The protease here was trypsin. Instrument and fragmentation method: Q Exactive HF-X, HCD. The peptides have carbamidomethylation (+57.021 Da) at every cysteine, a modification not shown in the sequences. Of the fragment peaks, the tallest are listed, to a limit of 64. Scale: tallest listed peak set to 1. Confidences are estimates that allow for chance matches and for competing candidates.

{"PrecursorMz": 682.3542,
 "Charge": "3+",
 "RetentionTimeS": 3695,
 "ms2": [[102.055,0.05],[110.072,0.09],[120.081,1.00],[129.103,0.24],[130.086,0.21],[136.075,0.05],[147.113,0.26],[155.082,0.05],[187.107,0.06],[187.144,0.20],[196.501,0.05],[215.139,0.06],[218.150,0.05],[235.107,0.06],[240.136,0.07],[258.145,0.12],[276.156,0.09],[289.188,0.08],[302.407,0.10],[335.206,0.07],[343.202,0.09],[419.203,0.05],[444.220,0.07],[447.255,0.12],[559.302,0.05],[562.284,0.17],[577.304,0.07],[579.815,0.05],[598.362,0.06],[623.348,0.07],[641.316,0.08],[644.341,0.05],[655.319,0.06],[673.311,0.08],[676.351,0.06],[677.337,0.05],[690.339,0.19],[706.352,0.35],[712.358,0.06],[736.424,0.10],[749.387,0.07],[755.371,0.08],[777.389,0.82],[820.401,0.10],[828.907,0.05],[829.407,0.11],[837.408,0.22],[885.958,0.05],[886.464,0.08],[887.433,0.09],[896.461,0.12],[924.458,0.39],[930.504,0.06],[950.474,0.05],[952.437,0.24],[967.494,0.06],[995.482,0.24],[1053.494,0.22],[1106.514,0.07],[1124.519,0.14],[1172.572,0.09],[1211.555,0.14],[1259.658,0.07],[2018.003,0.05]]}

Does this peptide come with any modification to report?
Yes, it carries cyclisation to pyroglutamate on the N-terminus.

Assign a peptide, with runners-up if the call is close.
(pyro)-QKLGPHAGDVEGHLSFLEK, probability 99%

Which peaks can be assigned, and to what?
y1 = 147.113 | y2 = 276.156 | y5 = 623.348 | y6 = 736.424 | y8 = 930.504 | y10++ = 579.815 | y18++ = 967.494 | b2 = 240.136 | b6 = 644.341 | b9 = 887.433 | b9++ = 444.220 | b12 = 1172.572 | b13++ = 655.319 | b15++ = 755.371 | b16++ = 828.907 | y1-H2O = 129.103 | y1-NH3 = 130.086 | y2-H2O = 258.145 | b3-H2O = 335.206 | b16-NH3++ = 820.401 | p-H2O+++ = 676.351 | Imm-E = 102.055 | Imm-H = 110.072 | Imm-F = 120.081
Probable second peptide in the scan: RLYGSEAFATDFQDSAAAK, 3+, precursor 683.33. Ions: y2 = 218.150 | y3 = 289.188 | y5 = 447.255 | y6 = 562.284 | y7 = 690.339 | b6 = 706.352 | b7 = 777.389 | y8 = 837.408 | b8 = 924.458 | y9 = 952.437 | y11 = 1124.519